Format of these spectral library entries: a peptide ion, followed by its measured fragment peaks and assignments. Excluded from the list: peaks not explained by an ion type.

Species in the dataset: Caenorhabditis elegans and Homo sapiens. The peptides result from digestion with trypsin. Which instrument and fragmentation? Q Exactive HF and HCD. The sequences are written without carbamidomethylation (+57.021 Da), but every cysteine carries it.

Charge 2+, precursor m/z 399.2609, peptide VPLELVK
peak(70.066, 849) = imm(P)
peak(72.081, 999) = imm(V)
peak(84.045, 65) = imm(E-H2O)
peak(84.081, 236) = imm(K-NH3)
peak(86.097, 818) = imm(L/I)
peak(102.056, 70) = imm(E)
peak(129.103, 376) = y1-H2O
peak(130.086, 266) = y1-NH3
peak(147.113, 509) = y1
peak(169.134, 170) = a2
peak(183.149, 373) = internal-PL-CO
peak(197.129, 200) = b2
peak(211.144, 225) = internal-PL
peak(215.139, 117) = internal-LE-CO
peak(228.172, 20) = y2-H2O
peak(243.134, 151) = internal-LE
peak(246.181, 108) = y2
peak(310.214, 27) = b3
peak(340.187, 311) = internal-PLE
peak(342.202, 32) = internal-ELV
peak(349.726, 822) = y6²⁺
peak(356.219, 91) = internal-LEL
peak(359.268, 94) = y3
peak(453.271, 277) = internal-PLEL
peak(470.300, 27) = y4-H2O
peak(488.308, 166) = y4
peak(524.344, 39) = a5
peak(552.342, 73) = b5
peak(601.392, 262) = y5
peak(698.445, 216) = y6
P(correct): 99%

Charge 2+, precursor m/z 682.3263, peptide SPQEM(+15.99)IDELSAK
peak(101.071, 743) = imm(Q)
peak(102.056, 78) = imm(E)
peak(129.103, 509) = y1-H2O
peak(130.087, 329) = y1-NH3
peak(147.113, 689) = y1
peak(157.097, 999) = a2
peak(159.077, 54) = internal-SA
peak(167.082, 119) = b2-H2O
peak(185.092, 579) = b2
peak(198.125, 72) = internal-PQ-CO
peak(200.140, 96) = y2-H2O
peak(201.124, 97) = y2-NH3
peak(218.150, 367) = y2
peak(226.119, 370) = internal-PQ
peak(230.114, 71) = internal-QE-CO
peak(240.098, 58) = internal-QE-H2O
peak(245.078, 74) = internal-DE
peak(258.108, 106) = internal-QE
peak(295.140, 200) = b3-H2O
peak(296.124, 58) = b3-NH3
peak(305.182, 571) = y3
peak(313.151, 176) = b3
peak(355.161, 194) = internal-PQE
peak(358.164, 102) = internal-IDE
peak(376.153, 68) = internal-M(+15.99)ID
peak(418.266, 266) = y4
peak(442.193, 180) = b4
peak(502.195, 53) = internal-PQEM(+15.99)
peak(529.302, 62) = y5-H2O
peak(547.311, 280) = y5
peak(581.278, 176) = y10-H2O²⁺
peak(589.231, 92) = b5
peak(606.811, 160) = y11-CH4SO²⁺
peak(630.299, 90) = y11-NH3²⁺
peak(638.809, 351) = y11²⁺
peak(650.325, 65) = prec-CH4SO²⁺
peak(662.336, 362) = y6
peak(702.316, 56) = b6
peak(775.421, 254) = y7
peak(858.457, 211) = y8-CH4SO
peak(922.458, 138) = y8
peak(987.502, 274) = y9-CH4SO
peak(1033.493, 62) = y9-H2O
peak(1051.500, 213) = y9
peak(1115.555, 89) = y10-CH4SO
peak(1162.531, 68) = y10-NH3
peak(1179.559, 73) = y10
P(correct): 99%

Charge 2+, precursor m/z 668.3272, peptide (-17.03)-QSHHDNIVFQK
peak(101.071, 163) = imm(Q)
peak(101.108, 87) = imm(K)
peak(110.072, 548) = imm(H)
peak(120.081, 295) = imm(F)
peak(129.103, 935) = y1-H2O
peak(130.087, 387) = y1-NH3
peak(147.113, 999) = y1
peak(258.145, 231) = y2-NH3
peak(308.132, 67) = a3
peak(336.126, 148) = b3
peak(351.632, 60) = b6²⁺
peak(422.240, 129) = y3
peak(423.235, 127) = y7-H2O²⁺
peak(473.184, 62) = b4
peak(588.217, 69) = b5
peak(702.257, 179) = b6
peak(815.345, 213) = b7
peak(914.419, 151) = b8
P(correct): 99%